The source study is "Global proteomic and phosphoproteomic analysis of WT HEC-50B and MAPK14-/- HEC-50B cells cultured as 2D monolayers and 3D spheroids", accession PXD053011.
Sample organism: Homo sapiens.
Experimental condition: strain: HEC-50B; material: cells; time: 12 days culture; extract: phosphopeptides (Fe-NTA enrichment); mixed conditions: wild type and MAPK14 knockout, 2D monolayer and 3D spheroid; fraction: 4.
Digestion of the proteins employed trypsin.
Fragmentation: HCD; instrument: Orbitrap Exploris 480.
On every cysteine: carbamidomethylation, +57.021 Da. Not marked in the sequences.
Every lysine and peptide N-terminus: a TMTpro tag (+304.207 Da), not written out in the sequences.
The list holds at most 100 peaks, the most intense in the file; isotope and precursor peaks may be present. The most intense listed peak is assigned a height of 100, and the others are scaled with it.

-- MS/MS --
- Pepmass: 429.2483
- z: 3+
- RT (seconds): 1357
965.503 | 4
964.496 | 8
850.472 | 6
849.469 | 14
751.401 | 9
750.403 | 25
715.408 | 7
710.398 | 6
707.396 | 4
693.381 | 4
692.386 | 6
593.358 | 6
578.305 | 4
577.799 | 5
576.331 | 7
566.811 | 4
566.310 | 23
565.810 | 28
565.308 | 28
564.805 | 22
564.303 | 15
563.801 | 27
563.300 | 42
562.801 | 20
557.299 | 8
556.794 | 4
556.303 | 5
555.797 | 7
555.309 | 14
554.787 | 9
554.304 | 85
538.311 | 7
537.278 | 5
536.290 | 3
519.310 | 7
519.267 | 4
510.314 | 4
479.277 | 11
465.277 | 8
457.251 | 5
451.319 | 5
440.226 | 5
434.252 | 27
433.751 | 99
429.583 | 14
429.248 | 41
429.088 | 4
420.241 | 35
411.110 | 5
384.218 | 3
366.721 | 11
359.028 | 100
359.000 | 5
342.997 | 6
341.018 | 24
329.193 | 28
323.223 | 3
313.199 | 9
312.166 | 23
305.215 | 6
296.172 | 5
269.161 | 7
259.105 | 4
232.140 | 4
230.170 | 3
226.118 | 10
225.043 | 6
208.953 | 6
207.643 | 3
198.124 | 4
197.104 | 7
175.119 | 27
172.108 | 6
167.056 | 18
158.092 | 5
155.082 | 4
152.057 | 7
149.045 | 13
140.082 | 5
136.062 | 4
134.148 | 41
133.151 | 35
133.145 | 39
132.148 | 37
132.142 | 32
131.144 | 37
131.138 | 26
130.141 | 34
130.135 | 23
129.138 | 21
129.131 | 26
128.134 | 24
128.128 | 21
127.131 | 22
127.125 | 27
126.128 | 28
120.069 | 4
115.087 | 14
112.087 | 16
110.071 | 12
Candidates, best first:
1) DVGRPQPGR (very strong)
Mods: only the fixed ones | Formula: C48[13C]7H93N17[15N]2O16 | Precursor error: +0.6 ppm | Bonds covered: 8 of 8 | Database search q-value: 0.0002 | Species: Homo sapiens | Neutral mass: 1284.723 Da | Order not shown by the fragments: none
Fragment annotation: imm R-17 112.087, reporter 126.128, reporter 127.125, reporter 127.131, reporter 128.128, reporter 128.134, reporter 129.131, reporter 129.138, reporter 130.135, reporter 130.141, reporter 131.138, reporter 131.144, reporter 132.142, reporter 132.148, reporter 133.145, reporter 133.151, reporter 134.148, int. PG 155.082, y1-17 158.092, y1 175.119, int. PQ-28 198.124, int. PQ 226.118, y2 232.140, cleaved tag 305.215, y3-17 312.166, int. VGR 313.199, y3 329.193, b4^2+ 366.721, y7^2+ 384.218, b1 420.241, parent^3+ 429.248, parent^3+ M+1 429.583, y8^2+ 433.751, y8^2+ M+1 434.252, y4-17 440.226, y4 457.251, b6^2+ 479.277, b2 519.310, y5-17 537.278, y5 554.304, y5 M+1 555.309, b3 576.331, y6-17 693.381, b4-17 715.408, y7-17 750.403, y7-17 M+1 751.401, y8-17 849.469, y8-17 M+1 850.472